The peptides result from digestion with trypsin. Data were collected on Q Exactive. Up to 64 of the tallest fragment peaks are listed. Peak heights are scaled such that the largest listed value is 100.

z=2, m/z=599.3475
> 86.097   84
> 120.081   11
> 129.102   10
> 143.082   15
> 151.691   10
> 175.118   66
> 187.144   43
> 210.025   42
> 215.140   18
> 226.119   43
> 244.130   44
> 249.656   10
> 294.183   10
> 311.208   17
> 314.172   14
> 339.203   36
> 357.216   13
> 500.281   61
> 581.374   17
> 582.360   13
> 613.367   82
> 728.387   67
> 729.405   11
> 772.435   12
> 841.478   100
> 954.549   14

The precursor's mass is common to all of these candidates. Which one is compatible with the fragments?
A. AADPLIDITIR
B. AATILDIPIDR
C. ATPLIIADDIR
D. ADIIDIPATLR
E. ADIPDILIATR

B, sequence AATILDIPIDR. Counting the matched b and y ions gives 2 for A, 9 for B, 1 for C, 1 for D and 1 for E.

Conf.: 99%
Peaks accounted for: 841.478 (y7), 86.097 (imm L/I), 613.367 (y5), 728.387 (y6), 175.118 (y1), 500.281 (y4), 244.130 (b3), 187.144 (TI-28 internal), 226.119 (b3-18), 339.203 (b4-18), 215.140 (TI internal), 143.082 (b2), 954.549 (y8), 357.216 (b4)